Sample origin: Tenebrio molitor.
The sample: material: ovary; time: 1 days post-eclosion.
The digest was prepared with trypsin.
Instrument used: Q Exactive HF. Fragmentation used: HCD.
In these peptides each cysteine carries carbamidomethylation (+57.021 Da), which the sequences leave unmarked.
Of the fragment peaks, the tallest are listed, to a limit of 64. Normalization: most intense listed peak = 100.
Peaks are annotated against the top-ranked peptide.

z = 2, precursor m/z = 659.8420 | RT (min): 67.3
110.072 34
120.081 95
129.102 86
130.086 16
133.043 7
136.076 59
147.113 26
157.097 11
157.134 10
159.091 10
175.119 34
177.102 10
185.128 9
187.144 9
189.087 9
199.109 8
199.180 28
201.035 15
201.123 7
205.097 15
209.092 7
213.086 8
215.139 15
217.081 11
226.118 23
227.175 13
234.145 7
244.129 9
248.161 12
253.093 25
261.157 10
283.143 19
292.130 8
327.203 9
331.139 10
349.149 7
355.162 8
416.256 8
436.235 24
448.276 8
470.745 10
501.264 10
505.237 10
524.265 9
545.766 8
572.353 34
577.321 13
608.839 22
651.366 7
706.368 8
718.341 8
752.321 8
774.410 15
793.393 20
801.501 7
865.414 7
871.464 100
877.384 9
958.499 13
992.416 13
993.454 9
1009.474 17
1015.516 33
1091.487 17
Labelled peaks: 120.081 = imm F | 129.102 = a2 | 157.097 = b2 | 175.119 = y1 | 177.102 = int. GF-28 | 205.097 = int. GF | 292.130 = int. FGS | 349.149 = int. GFGS | 436.235 = y8^2 | 470.745 = y9-18^2 | 572.353 = y5 | 774.410 = y7 | 871.464 = y8 | 958.499 = y9 | 1015.516 = y10
Putative peptide: VGFGSPSDGVLQR, 0.99
Monoisotopic mass: 1317.6677 Da
Mass error: +1.3 ppm
Intensity explained: 43%
Protein's organism: Tenebrio molitor
Residues the ladder does not order: V1-G2, S7-D8, G9-Q12